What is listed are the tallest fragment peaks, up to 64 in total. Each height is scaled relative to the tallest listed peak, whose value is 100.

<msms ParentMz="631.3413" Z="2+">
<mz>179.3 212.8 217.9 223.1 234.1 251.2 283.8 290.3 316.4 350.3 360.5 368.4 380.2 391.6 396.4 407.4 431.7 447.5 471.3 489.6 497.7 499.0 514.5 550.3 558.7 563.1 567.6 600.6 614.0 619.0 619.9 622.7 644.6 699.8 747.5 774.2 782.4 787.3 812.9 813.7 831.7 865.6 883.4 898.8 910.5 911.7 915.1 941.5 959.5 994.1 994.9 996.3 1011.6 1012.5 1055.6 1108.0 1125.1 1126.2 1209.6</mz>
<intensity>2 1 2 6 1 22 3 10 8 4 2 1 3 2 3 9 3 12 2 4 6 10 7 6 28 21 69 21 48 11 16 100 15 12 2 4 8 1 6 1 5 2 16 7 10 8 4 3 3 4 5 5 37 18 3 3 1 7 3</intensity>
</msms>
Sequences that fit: {"HLTHENVQRK": "secure, 99%"}
Modifications: none; Error: -0.5 ppm; Explained intensity: 43%; From protein: Splicing factor 3A subunit 3 (SF3A3, Q12874); Residues: 339-348; Protein's organism: Homo sapiens; Measured neutral mass: 1260.668 Da; Residues the ladder does not order: H4-E5, N6-V7
Assigned peaks:
  223.1 a2
  251.2 b2
  471.3 b4-H2O
  558.7 b9++
  563.1 y9++
  622.7 precursor-H2O++
  644.6 y5
  831.7 b7
  910.5 y7
  941.5 b8-H2O
  959.5 b8
  1011.6 y8
  1012.5 y8 isotope

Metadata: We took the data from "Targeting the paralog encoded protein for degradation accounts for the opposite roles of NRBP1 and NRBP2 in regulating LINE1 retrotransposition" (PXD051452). organism=Homo sapiens. CHAPS lysis, anti-NRBP1/2 or IgG immunoprecipitation on Protein G Dynabeads, 4–12% Bis-Tris gel, in-gel trypsin digestion; nanoLC C18 on LTQ Orbitrap XL (TOP5) or Orbitrap Elite (TOP25), data-dependent acquisition. Sample conditions: strain: MCF-7; material: cells; extract: immunoprecipitate, in-gel trypsin digest. Digestion enzyme: trypsin. The fragment scans are low resolution (about ±0.5 m/z).